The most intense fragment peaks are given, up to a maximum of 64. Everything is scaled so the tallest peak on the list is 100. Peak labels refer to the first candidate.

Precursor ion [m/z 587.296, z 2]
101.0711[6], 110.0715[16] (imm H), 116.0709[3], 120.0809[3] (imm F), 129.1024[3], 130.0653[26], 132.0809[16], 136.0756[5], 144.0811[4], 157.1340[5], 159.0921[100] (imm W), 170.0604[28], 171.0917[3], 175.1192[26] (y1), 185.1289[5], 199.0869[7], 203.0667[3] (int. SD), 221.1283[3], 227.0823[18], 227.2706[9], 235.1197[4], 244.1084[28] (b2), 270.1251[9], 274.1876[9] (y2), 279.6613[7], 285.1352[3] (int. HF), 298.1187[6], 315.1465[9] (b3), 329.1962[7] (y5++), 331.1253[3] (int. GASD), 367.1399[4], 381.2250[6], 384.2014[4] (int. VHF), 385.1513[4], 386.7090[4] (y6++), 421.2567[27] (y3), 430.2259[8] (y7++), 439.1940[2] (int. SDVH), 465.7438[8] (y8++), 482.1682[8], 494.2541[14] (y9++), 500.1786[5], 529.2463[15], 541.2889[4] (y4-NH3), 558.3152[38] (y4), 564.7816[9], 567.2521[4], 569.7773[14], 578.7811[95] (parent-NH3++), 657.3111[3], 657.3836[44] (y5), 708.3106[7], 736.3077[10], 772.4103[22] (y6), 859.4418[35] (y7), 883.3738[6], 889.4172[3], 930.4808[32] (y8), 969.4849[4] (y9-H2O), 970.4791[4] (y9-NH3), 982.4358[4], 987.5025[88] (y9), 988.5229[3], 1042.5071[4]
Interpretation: WGASDVHFVR
ID confidence: very strong
Mods: none; Monoisotopic mass: 1172.5727 Da; Share of listed intensity explained: 70%; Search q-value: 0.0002; Precursor neutral mass: 1172.577 Da; Stretches of unproven order: none

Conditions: Digestion enzyme: trypsin. Precursors were fragmented using HCD.